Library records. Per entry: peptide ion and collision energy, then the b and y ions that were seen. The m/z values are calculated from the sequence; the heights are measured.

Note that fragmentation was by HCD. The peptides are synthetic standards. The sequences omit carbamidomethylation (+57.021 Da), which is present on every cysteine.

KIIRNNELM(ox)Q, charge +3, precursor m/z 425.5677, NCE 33
147.076 659 y1
242.186 20 b2
294.112 70 y2
355.270 10 b3
370.232 130 b6^2
434.754 999 b7^2
491.296 599 b8^2
511.371 20 b4
564.813 70 b9^2
573.800 40 y9^2
625.414 20 b5
739.457 30 b6
868.500 170 b7
981.584 70 b8

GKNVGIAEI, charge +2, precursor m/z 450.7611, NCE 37
132.102 999 y1
186.124 440 b2
261.145 50 y2
300.167 170 b3
332.182 30 y3
385.214 30 b8^2
399.235 140 b4
456.257 160 b5
569.341 170 b6
640.378 70 b7
769.420 30 b8

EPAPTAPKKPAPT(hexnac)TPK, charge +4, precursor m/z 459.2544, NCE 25
147.113 10 y1
244.166 80 y2
373.700 30 y5^2
446.926 30 y11^3
457.745 30 y7^2
480.608 140 y12^3
512.959 999 y13^3
536.638 420 y14^3
634.366 40 y10^2
669.885 30 y11^2
720.409 50 y12^2
746.393 40 y5

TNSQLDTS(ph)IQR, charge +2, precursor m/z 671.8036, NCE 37
175.119 599 y1
216.098 999 b2
303.130 400 b3
303.178 210 y2
416.262 210 y3
912.419 120 y7

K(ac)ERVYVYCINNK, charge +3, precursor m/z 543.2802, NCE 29
147.113 110 y1
261.156 110 y2
300.155 50 b2
324.660 60 y5^2
359.698 300 b5^2
375.199 290 y3
406.192 160 y6^2
409.232 110 b6^2
456.257 70 b3
488.283 410 y4
555.325 300 b4
648.313 659 y5
664.843 70 y10^2
718.388 999 b5
811.377 789 y6
817.457 849 b6
910.445 130 y7
980.520 200 b7
1140.551 30 b8

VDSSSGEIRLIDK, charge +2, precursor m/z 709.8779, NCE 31
147.113 250 y1
215.103 430 b2
262.140 400 y2
302.135 140 b3
375.224 60 y3
389.167 20 b4
466.228 20 b9^2
472.282 20 y8^2
488.308 50 y4
515.798 100 y9^2
522.770 20 b10^2
559.314 160 y10^2
602.830 999 y11^2
636.825 10 b12^2
644.409 130 y5
660.344 450 y12^2
662.263 30 b7
757.493 180 y6
775.347 10 b8
886.536 70 y7
931.448 50 b9
943.557 320 y8
1030.589 300 y9
1044.532 70 b10
1117.621 160 y10
1157.616 190 b11
1204.653 250 y11
1272.643 150 b12
1319.680 130 y12

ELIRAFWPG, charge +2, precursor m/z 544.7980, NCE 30
173.092 999 y2
243.134 20 b2
359.171 40 y3
458.756 20 b7^2
507.282 20 b8^2
512.319 20 b4
583.356 20 b5
730.425 220 b6
733.378 20 y6
846.462 50 y7
916.504 679 b7

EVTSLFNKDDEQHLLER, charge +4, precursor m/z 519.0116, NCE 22
229.118 42 b2
398.227 21 y6^2
417.246 11 y3
428.218 21 y10^3
466.232 64 y11^3
515.255 457 y12^3
520.262 42 y8^2
552.950 330 y13^3
577.775 42 y9^2
581.960 712 y14^3
615.643 999 y15^3
648.666 21 y16^3
698.844 21 y11^2
772.379 21 y12^2

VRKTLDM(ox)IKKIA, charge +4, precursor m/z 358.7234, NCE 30
192.640 90 b3^2
203.139 150 y2
230.168 20 y4^2
238.482 10 b6^3
243.163 280 b4^2
256.177 250 b2
286.710 60 y5^2
299.705 80 b5^2
316.525 20 y8^3
331.234 290 y3
357.219 380 b6^2
360.228 160 y6^2
384.272 999 b3
392.906 10 y10^3
410.585 280 b10^3
417.741 480 y7^2
430.737 70 b7^2
444.939 170 y11^3
448.279 160 b11^3
459.329 300 y4
474.283 390 y8^2
485.319 100 b4
487.279 40 b8^2
524.807 30 y9^2
551.326 100 b9^2
572.413 70 y5
598.404 70 b5
615.374 70 b10^2
713.430 120 b6
719.448 20 y6
834.475 40 y7
860.466 40 b7
973.550 40 b8

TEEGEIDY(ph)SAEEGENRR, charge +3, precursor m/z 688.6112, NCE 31
175.119 130 y1
231.098 579 b2
316.167 30 y5^2
360.140 70 b3
380.688 50 y6^2
417.162 30 b4
445.210 10 y7^2
445.263 40 y3
480.728 40 y8^2
524.244 140 y9^2
546.204 10 b5
631.327 80 y5
645.759 509 y10^2
703.273 609 y11^2
759.815 599 y12^2
824.336 150 y13^2
852.847 999 y14^2
889.412 10 y7
917.368 559 y15^2
960.449 10 y8
981.889 40 y16^2
1290.511 10 y10
1405.538 10 y11

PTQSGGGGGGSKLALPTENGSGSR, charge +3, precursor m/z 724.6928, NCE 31
175.119 20 y1
199.108 110 b2
327.166 50 b3
406.204 10 y4
414.198 50 b4
452.710 160 y9^2
463.226 40 y5
471.220 10 b5
509.252 30 y10^2
542.773 60 b13^2
577.269 100 y6
578.291 80 b14^2
634.833 20 b15^2
665.360 10 y13^2
699.306 10 b9
706.311 70 y7
756.327 30 b10
794.408 10 y17^2
807.359 90 y8
822.919 20 y18^2
843.359 40 b11
851.429 40 y19^2
879.940 90 y20^2
904.412 999 y9
923.456 160 y21^2
971.454 30 b12
987.485 60 y22^2
1017.496 180 y10
1038.009 50 y23^2
1084.538 10 b13
1088.533 200 y11
1155.575 20 b14
1201.617 90 y12
1268.659 30 b15
1329.712 10 y13

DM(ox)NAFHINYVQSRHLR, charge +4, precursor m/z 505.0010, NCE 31
175.119 110 y1
263.070 120 b2
366.642 20 b6^2
377.113 40 b3
398.730 120 y6^2
425.262 30 y3
448.150 30 b4
448.265 80 y7^2
474.929 490 y11^3
523.951 310 y12^3
529.796 240 y8^2
547.630 270 y13^3
585.645 490 y14^3
586.818 999 y9^2
634.657 20 y15^3
643.360 829 y10^2
711.889 450 y11^2
785.423 210 y12^2
820.942 10 y13^2

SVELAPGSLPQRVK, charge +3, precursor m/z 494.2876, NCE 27
147.113 10 y1
187.108 290 b2
314.200 20 y5^2
316.150 90 b3
429.234 20 b4
442.769 20 y8^2
491.296 999 y9^2
500.271 10 b5
526.814 360 y10^2
583.356 180 y11^2
627.394 220 y5
647.878 659 y12^2
740.478 30 y6
827.510 20 y7
884.531 30 y8
981.584 120 y9
1052.621 20 y10